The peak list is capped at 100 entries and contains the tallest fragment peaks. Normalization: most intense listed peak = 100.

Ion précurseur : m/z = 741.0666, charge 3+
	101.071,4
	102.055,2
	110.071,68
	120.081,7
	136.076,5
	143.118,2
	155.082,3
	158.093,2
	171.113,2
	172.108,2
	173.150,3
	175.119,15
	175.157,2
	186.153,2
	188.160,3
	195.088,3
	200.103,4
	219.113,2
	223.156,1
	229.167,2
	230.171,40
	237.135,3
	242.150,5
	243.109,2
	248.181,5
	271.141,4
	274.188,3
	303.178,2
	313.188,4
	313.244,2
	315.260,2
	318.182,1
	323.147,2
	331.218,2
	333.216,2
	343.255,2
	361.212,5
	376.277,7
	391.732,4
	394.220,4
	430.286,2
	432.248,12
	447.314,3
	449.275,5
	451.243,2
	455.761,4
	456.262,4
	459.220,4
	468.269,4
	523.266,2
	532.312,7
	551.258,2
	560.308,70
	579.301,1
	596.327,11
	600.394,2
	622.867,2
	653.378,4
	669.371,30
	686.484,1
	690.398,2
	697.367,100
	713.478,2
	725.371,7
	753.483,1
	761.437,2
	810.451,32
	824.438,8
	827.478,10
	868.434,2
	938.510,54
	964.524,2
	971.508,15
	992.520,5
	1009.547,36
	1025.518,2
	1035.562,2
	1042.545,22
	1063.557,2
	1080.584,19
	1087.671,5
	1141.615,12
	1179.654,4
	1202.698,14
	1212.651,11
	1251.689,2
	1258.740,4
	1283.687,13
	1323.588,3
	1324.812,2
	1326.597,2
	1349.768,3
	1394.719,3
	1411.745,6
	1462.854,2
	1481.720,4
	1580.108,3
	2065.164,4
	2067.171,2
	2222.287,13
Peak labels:
101.071: imm Q
102.055: imm E
110.071: imm H
120.081: imm F
143.118: int(AV-CO)
158.093: y1-NH3
171.113: int(AV)
172.108: int(AQ-CO)
175.119: y1
195.088: int(GH)
200.103: int(AQ)
219.113: int(AF)
230.171: cleaved tag
237.135: int(HV)
242.150: int(LQ)
271.141: int(QAA)
274.188: y2
313.188: int(LQA)
318.182: int(VAF)
323.147: int(QGH)
333.216: a1
361.212: b1
394.220: y3-NH3
432.248: b2
451.243: y4-NH3
468.269: y4
532.312: a3
560.308: b3
579.301: y5-NH3
596.327: y5
669.371: a4
697.367: b4
725.371: y6
810.451: b5
824.438: y7
938.510: b6
971.508: y8
992.520: b7-NH3
1009.547: b7
1025.518: y9-NH3
1042.545: y9
1063.557: b8-NH3
1080.584: b8
1141.615: y10
1179.654: b9
1212.651: y11
1283.687: y12
1394.719: y13-NH3
1411.745: y13
Likeliest peptide: [TMT6plex]-MAQHLQAAVAFVEQGHVR (99%)
Mods: a TMT 6/10/11-plex tag on the N-terminus | Elemental formula: C95[13C]4H158N29[15N]O26S | Calculated mass: 2220.1789 Da | Precursor error: -0.4 ppm | Explained intensity: 80% | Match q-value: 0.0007 | Protein's organism: Homo sapiens | Observed mass: 2220.178 Da

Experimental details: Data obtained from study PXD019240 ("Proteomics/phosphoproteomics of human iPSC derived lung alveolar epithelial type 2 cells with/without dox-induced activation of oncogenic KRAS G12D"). Species sampled: Homo sapiens. Conditions of this sample: strain: iPSC line with NKX2-1 GFP and SFTPC tdTomato reporters; material: iPSC-derived alveolar epithelial type 2 cells; genotype: doxycycline-inducible KRAS G12D in AAVS1; extract: whole proteome; tmt mix: doxycycline vs vehicle. Digestion enzyme: trypsin. These spectra were measured on Q Exactive HF-X. These are deconvoluted peaks, so an ion of higher charge, the precursor included, can appear at its 1+ m/z.